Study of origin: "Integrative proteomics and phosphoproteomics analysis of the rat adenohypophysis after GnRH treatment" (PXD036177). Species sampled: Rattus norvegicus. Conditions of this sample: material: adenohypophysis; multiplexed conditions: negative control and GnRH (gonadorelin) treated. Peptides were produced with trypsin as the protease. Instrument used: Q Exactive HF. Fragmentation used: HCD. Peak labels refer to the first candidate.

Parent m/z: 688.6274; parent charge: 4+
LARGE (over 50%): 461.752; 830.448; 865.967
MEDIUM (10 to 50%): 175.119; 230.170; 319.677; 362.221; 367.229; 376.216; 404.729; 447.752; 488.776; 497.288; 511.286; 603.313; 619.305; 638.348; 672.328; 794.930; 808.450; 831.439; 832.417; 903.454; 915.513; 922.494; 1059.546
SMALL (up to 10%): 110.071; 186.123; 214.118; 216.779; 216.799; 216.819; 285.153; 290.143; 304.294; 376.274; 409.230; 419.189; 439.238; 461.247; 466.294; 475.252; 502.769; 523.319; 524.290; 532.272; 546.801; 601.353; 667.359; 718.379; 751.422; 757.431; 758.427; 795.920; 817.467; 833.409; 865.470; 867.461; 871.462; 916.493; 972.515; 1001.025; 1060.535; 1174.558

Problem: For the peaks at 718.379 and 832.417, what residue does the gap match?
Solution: Gap 114.038: asparagine (N), residue mass 114.043.

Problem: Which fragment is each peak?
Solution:
175.119: y1 +R
290.143: y2 +D
419.189: y3 +E
532.272: y4 +I
619.305: y5 +S
718.379: y6 +V
832.417: y7 +N
903.454: y8 +A
1059.546: y10 +GV
1174.558: y11 +D
794.930: y13^2 +GK[TMT6plex]
830.448: y14^2 +A
865.967: y15^2 +A
972.515: y17^2 +NV
1001.025: y18^2 +G
367.229: b1 +[TMT6plex]-H
466.294: b2 +V
523.319: b3 +G
638.348: b4 +D
319.677: b4^2
751.422: b5 +L
376.216: b5^2
808.450: b6 +G
404.729: b6^2
922.494: b7 +N
461.752: b7^2
511.286: b8^2 +V
546.801: b9^2 +A
502.769: b8-NH3^2
186.123: int. NV-CO
214.118: int. NV
285.153: int. LGN
601.353: int. AGK[TMT6plex]D
110.071: immonium H
230.170: cleaved tag

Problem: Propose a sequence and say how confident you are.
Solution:
1. [TMT6plex]-HVGDLGNVAAGK[TMT6plex]DGVANVSIEDR (99%)

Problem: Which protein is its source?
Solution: Superoxide dismutase [Cu-Zn] (Sod1, P07632), residues 81 to 103; it is shared, with other genes numbering 1.